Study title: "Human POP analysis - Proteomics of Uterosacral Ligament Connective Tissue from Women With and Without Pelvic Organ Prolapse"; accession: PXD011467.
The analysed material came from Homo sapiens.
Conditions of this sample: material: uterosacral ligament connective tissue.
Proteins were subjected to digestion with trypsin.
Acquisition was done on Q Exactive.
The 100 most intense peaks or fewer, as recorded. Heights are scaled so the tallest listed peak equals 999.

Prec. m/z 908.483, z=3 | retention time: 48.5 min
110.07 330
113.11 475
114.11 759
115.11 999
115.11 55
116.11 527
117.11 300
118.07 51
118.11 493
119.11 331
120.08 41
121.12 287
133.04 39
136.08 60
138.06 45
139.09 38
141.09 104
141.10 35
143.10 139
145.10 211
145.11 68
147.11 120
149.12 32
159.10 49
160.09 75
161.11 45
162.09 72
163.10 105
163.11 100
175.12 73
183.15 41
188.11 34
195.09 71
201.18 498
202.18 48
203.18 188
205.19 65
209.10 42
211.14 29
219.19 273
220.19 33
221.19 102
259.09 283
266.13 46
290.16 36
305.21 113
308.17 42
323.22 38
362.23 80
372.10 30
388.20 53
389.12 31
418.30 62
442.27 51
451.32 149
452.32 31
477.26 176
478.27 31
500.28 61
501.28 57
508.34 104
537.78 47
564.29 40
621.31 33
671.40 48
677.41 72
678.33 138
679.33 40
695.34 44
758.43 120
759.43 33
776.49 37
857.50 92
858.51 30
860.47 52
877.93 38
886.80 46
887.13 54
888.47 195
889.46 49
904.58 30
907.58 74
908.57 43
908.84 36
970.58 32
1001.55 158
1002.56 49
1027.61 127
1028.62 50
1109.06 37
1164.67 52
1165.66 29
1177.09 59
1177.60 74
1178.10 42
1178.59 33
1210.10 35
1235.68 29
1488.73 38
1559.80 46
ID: (itraq8)-GDSGGPLLC(cam)NNVAHGIVSYGK(itraq8) (0.99)
Modified residues: an iTRAQ 8-plex tag on the N-terminus, carbamidomethylation on C9 and an iTRAQ 8-plex tag on K21; Formula: C104[13C]14H191N33[15N]2O36S; Explained intensity: 61%; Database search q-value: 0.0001; Protein: Cathepsin G (CTSG, P08311); Residues: 199-219; Neutral mass: 2722.427 Da
Peak assignments: 110.07 -> imm H, 113.11 -> reporter, 114.11 -> reporter, 115.11 -> reporter, 115.11 -> reporter, 116.11 -> reporter, 117.11 -> reporter, 118.11 -> reporter, 119.11 -> reporter, 121.12 -> reporter, 133.04 -> imm C(cam), 136.08 -> imm Y, 266.13 -> int(AHG), 305.21 -> intact tag, 308.17 -> int(VAH), 362.23 -> b_1, 389.12 -> int(C(cam)NN), 451.32 -> y_1, 452.32 -> y_1+i, 477.26 -> b_2, 508.34 -> y_2, 564.29 -> b_3, 621.31 -> b_4, 671.40 -> y_3, 678.33 -> b_5, 679.33 -> b_5+i, 758.43 -> y_4, 759.43 -> y_4+i, 857.50 -> y_5, 858.51 -> y_5+i, 860.47 -> a_7, 888.47 -> b_7, 970.58 -> y_6, 1001.55 -> b_8, 1002.56 -> b_8+i, 1027.61 -> y_7, 1028.62 -> y_7+i, 1164.67 -> y_8, 1235.68 -> y_9, 1488.73 -> b_12, 1559.80 -> b_13